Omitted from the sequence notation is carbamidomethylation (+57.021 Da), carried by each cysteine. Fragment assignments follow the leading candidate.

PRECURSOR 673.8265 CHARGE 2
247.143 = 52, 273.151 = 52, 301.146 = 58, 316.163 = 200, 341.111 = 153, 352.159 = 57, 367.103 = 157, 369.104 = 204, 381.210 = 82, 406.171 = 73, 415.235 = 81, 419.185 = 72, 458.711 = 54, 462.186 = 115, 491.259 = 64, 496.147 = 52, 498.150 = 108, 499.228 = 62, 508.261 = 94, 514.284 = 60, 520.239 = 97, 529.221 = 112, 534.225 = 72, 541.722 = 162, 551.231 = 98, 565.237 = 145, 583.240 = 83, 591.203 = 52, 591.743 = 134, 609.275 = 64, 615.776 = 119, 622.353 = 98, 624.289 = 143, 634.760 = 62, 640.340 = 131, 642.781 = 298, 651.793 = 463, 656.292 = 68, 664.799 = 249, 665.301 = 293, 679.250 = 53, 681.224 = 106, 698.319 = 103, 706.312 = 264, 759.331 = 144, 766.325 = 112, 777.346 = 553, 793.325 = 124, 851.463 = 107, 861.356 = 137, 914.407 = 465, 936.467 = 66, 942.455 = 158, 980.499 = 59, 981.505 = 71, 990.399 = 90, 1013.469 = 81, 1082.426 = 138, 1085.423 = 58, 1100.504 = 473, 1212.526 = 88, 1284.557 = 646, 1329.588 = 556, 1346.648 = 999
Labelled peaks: [(247.143, "b2"), (301.146, "y3-NH3"), (316.163, "b3-H2O"), (415.235, "b4-H2O"), (520.239, "y5"), (615.776, "y11-NH3++"), (624.289, "y11++"), (665.301, "precursor-NH3++"), (706.312, "y6"), (759.331, "y7-H2O"), (777.346, "y7"), (914.407, "y8"), (942.455, "b8"), (1013.469, "y9"), (1100.504, "y10"), (1346.648, "precursor")]
Possible identities:
1. VFSVHAWDSNGK (99%)
Theoretical neutral mass: 1345.6415 Da
Precursor error: -2.3 ppm
Matched intensity: 40%
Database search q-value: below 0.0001
Stretches of unproven order: S9-K12

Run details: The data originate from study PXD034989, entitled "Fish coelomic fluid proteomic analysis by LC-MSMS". The proteins underwent trypsin digestion. Instrument for these spectra: timsTOF Pro.